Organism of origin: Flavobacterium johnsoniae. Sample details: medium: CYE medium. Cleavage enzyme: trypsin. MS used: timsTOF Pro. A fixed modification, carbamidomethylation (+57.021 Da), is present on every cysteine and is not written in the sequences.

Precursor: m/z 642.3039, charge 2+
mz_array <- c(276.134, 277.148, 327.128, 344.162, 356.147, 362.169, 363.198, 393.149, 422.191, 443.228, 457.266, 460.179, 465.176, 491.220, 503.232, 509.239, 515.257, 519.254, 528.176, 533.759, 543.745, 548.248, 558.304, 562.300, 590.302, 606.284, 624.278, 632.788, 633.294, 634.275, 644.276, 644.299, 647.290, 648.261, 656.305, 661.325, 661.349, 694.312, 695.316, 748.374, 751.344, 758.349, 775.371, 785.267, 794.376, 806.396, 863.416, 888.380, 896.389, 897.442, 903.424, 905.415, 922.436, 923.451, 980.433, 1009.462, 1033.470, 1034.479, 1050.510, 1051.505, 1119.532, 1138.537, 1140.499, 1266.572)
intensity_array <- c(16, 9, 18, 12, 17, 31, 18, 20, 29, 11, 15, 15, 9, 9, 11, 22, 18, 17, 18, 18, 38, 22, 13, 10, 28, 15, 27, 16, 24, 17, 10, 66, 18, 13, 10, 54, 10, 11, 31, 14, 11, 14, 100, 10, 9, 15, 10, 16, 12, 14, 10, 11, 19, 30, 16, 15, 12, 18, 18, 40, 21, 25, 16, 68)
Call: FKQDAANFQSQ [very high, 99%]
Modified residues: none | Theoretical neutral mass: 1282.5942 Da | Mass error: -0.8 ppm | Bond coverage: 6 of 10 | Neutral mass: 1282.593 Da | Stretches of unproven order: F1-D4, S10-Q11
Assigned peaks:
y_3-H2O 344.162
y_3 362.169
y_4-H2O 491.220
y_4 509.239
b_4 519.254
a_5 562.300
b_5 590.302
p-H2O++ 633.294
b_6-NH3 644.299
b_6 661.325
y_6 694.312
b_7-NH3 758.349
b_7 775.371
b_8-NH3 905.415
b_8 922.436
b_9-NH3 1033.470
b_9 1050.510
b_10-H2O 1119.532